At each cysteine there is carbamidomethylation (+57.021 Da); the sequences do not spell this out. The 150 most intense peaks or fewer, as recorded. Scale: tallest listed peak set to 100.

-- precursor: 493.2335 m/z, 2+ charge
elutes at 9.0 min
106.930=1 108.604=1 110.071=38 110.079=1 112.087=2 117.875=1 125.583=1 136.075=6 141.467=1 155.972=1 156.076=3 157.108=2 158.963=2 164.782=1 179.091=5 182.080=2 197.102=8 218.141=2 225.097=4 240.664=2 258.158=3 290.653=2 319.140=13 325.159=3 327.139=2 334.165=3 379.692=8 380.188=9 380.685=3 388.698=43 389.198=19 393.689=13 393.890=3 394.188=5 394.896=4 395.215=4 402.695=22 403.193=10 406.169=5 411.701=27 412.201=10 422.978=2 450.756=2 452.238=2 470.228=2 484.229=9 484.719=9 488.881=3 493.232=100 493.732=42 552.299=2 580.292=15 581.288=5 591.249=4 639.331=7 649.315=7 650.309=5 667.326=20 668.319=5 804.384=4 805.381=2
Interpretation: RTHGQSHY, probability 99%
Modifications: none
Theoretical neutral mass: 984.4526 Da
Matched intensity: 68%
Bond coverage: 6 of 7
Species: Homo sapiens
Peaks accounted for:
y1: 182.080
y2: 319.140
y3: 406.169
y5: 591.249
b2: 258.158
b3: 395.215
b4: 452.238
b5: 580.292
b5^2: 290.653
b6: 667.326
b6^2: 334.165
b7: 804.384
b7^2: 402.695
b6-18: 649.315
b6-17: 650.309
b6-18^2: 325.159
b7-18^2: 393.689
a5: 552.299
a6: 639.331
precursor-18^2: 484.229
precursor-17^2: 484.719
precursor^2: 493.232
int(SH-28): 197.102
int(SH): 225.097
imm H: 110.071
imm R-17: 112.087
imm Y: 136.075
b7-18^2 M+1: 394.188
b7^2 M+1: 403.193
precursor^2 M+1: 493.732
b7 M+1: 805.381

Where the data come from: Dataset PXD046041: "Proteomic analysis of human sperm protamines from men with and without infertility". Sample: Homo sapiens. The study assesses protamine isoforms and post-translational modifications in human sperm to find how they differ in infertile men with reduced sperm motility or low sperm count. Sperm from fertile normozoospermic men, infertile asthenozoospermic men and infertile oligoasthenoteratozoospermic men were analysed by top-down and bottom-up LC-MS. These bottom-up runs digest gel-isolated protamine bands with trypsin, chymotrypsin or elastase. Sample details: material: sperm; extract: acid-extracted protamines, gel bands of protamine 1 and 2. Peptides were produced with chymotrypsin as the protease. MS/MS acquired on Orbitrap Fusion Lumos.